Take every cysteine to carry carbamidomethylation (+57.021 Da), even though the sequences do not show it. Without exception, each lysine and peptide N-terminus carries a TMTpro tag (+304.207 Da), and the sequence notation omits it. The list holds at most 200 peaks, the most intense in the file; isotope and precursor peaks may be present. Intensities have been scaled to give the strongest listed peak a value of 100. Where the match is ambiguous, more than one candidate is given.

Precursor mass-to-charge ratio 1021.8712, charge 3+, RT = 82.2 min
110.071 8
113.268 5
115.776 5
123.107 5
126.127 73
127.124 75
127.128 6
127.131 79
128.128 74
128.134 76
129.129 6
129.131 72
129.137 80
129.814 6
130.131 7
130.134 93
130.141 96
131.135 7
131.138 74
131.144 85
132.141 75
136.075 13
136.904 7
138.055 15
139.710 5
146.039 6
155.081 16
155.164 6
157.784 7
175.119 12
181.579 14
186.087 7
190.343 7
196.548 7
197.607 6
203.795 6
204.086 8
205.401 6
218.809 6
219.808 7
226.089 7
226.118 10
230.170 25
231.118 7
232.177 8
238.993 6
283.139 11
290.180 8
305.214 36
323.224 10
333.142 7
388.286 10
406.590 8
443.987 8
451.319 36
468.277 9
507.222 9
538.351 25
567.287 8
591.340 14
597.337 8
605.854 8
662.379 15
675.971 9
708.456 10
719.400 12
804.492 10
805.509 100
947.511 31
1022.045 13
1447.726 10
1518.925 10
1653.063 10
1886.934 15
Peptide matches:
* GATGAGLDGPAGDQGYQGPQGVPGISK (90%)
Monoisotopic mass: 3062.5918 Da | Intensity explained: 77% | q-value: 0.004 | From protein: Collagen, type IX, alpha 3 (Col9a3, A2ACT7) | Location: 601-627 | Species: Mus musculus | Neutral mass: 3062.592 Da
Annotation: 126.127 reporter, 127.124 reporter, 127.128 reporter, 127.131 reporter, 128.128 reporter, 128.134 reporter, 129.129 reporter, 129.131 reporter, 129.137 reporter, 130.131 reporter, 130.134 reporter, 130.141 reporter, 131.135 reporter, 131.138 reporter, 131.144 reporter, 132.141 reporter, 136.075 Y immonium, 186.087 internal-GAG, 226.118 internal-GPA, 283.139 internal-QGP, 305.214 tag ion, 451.319 y1, 538.351 y2, 591.340 b4, 662.379 b5, 708.456 y4, 719.400 b6, 805.509 y5, 947.511 b8

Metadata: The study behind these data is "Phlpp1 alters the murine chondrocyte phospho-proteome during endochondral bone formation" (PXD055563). Organism: Mus musculus. Sample conditions: material: chondrocytes; extract: total protein (unenriched); fraction: 02. Peptides were produced with trypsin as the protease. The instrument in this experiment was Orbitrap Fusion Lumos.